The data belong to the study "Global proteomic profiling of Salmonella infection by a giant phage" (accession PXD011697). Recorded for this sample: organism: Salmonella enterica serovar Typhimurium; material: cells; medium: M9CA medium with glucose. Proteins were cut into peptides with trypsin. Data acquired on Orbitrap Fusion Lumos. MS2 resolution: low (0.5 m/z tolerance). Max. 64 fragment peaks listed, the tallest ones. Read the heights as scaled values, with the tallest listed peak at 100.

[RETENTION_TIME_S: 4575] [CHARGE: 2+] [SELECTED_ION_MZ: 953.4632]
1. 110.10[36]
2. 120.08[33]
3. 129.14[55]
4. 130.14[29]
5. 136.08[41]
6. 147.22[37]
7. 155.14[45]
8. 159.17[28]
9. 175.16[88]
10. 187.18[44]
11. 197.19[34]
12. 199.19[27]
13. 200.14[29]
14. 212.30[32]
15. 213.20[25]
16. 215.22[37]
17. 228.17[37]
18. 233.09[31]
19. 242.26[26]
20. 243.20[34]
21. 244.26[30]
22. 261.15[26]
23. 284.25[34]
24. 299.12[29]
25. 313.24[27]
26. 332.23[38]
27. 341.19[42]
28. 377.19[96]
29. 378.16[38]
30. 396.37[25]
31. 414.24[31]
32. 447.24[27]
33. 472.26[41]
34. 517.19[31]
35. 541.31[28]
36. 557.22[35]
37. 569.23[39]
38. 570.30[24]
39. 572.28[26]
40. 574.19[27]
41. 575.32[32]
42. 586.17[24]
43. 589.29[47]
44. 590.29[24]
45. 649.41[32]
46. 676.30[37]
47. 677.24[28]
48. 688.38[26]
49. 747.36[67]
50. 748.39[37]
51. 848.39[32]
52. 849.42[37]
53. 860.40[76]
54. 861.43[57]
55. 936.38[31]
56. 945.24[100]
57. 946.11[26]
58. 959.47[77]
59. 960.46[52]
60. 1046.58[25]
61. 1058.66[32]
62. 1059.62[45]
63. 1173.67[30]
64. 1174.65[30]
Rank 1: [Delta:H(2)C(2)]-KGEMNFDVVIASPDAMR, probability 0.65; none of these, probability 0.35
Precursor neutral mass: 1904.912 Da
Assignments:
  120.08 imm F
  155.14 b1
  175.16 y1
  212.30 b2
  313.24 a3
  341.19 b3
  377.19 y3
  472.26 b4
  569.23 b5-NH3
  572.28 y5-NH3
  586.17 b5
  589.29 y5
  590.29 y5 M+1
  676.30 y6
  747.36 y7
  748.39 y7 M+1
  848.39 b7
  860.40 y8
  959.47 y9
  960.46 y9 M+1
  1046.58 b9
  1058.66 y10
  1173.67 y11